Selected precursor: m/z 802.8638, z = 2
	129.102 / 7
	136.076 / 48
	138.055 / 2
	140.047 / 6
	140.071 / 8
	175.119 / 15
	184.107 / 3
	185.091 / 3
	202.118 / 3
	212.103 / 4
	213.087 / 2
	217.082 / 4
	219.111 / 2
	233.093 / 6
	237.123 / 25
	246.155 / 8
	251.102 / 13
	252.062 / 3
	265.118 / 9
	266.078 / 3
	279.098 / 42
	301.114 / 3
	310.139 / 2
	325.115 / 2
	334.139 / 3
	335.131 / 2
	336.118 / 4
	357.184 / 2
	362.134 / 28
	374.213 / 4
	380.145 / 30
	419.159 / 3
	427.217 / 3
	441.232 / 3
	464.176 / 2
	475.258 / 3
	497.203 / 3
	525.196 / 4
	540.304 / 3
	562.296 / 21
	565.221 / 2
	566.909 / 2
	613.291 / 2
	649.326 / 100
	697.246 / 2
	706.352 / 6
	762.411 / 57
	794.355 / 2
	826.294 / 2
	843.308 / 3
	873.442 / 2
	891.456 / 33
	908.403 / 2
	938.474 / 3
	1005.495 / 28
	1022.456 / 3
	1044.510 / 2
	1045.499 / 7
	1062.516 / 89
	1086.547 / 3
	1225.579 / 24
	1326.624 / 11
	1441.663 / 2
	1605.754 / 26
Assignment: YDTYGNEISSTQAR, 99%
Modifications: none | Precursor mass error: +1.0 ppm | Matched intensity: 83% | Backbone bonds with an ion: 13 of 13 | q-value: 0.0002
Interpreted peaks: {"136.076": "imm(Y)", "175.119": "y_1", "217.082": "DT internal", "237.123": "TY-CO internal", "246.155": "y_2", "251.102": "a_2", "265.118": "TY internal", "279.098": "b_2", "301.114": "GNE internal", "357.184": "y_3-NH3", "362.134": "b_3-H2O", "374.213": "y_3", "380.145": "b_3", "464.176": "YGNE internal", "475.258": "y_4", "525.196": "b_4-H2O", "562.296": "y_5", "613.291": "y_11^2+", "649.326": "y_6", "697.246": "b_6-NH3", "762.411": "y_7", "794.355": "parent-NH3^2+", "826.294": "b_7-NH3", "843.308": "b_7", "873.442": "y_8-H2O", "891.456": "y_8", "1005.495": "y_9", "1044.510": "y_10-H2O", "1045.499": "y_10-NH3", "1062.516": "y_10", "1225.579": "y_11", "1326.624": "y_12", "1441.663": "y_13"}

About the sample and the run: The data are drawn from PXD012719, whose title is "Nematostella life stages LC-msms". In terms of species, the sample is from Nematostella vectensis. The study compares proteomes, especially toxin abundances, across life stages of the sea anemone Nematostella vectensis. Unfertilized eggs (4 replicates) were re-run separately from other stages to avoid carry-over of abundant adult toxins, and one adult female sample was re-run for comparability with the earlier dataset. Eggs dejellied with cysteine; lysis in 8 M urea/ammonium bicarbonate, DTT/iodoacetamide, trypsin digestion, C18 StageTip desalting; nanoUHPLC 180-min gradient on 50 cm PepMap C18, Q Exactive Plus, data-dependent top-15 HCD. Digestion protease: trypsin. The peak lists were processed by MaxQuant, which moves fragments of known charge to their 1+ m/z.